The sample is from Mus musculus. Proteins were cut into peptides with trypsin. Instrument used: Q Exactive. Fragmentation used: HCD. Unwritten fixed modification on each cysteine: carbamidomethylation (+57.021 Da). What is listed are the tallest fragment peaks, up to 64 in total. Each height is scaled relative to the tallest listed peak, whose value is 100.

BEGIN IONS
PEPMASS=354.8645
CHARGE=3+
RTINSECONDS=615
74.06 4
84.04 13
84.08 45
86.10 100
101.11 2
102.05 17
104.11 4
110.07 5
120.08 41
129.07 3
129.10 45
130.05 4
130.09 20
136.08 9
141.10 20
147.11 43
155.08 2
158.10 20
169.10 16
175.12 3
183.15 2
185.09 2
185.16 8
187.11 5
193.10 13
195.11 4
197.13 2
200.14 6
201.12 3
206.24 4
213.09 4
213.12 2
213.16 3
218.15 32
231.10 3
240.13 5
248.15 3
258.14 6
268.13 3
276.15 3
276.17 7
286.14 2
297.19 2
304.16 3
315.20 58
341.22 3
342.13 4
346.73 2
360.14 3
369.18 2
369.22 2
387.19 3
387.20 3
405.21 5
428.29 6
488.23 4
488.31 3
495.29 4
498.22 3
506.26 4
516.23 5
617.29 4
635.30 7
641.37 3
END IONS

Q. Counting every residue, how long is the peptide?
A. Its length is 9 residues.

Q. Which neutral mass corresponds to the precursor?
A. Evaluating 3 × (m/z − 1.00728) gives 1061.572 Da.

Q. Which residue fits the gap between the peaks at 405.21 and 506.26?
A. Taking the difference yields 101.05, in agreement with threonine (T), residue mass 101.05.

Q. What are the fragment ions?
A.
147.11,y(1)+ +K
74.06,y(1)++
218.15,y(2)+ +A
315.20,y(3)+ +P
158.10,y(3)++
428.29,y(4)+ +L
276.17,b(2)+ +FK
405.21,b(3)+ +E
506.26,b(4)+ +T
635.30,b(5)+ +E
129.10,y(1)-H2O+
130.09,y(1)-NH3+
200.14,y(2)-H2O+
201.12,y(2)-NH3+
297.19,y(3)-H2O+
387.20,b(3)-H2O+
617.29,b(5)-H2O+
141.10,int. PA-CO
169.10,int. PA
213.09,int. ET-H2O
231.10,int. ET
240.13,int. KE-H2O
258.14,int. KE
342.13,int. ETE-H2O
360.14,int. ETE
488.23,int. KETE
84.04,immonium E-H2O
84.08,immonium K-NH3
86.10,immonium L/I
101.11,immonium K
102.05,immonium E
120.08,immonium F

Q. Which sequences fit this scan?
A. FKETELPAK - 99%

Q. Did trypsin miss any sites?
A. 1, namely after K2.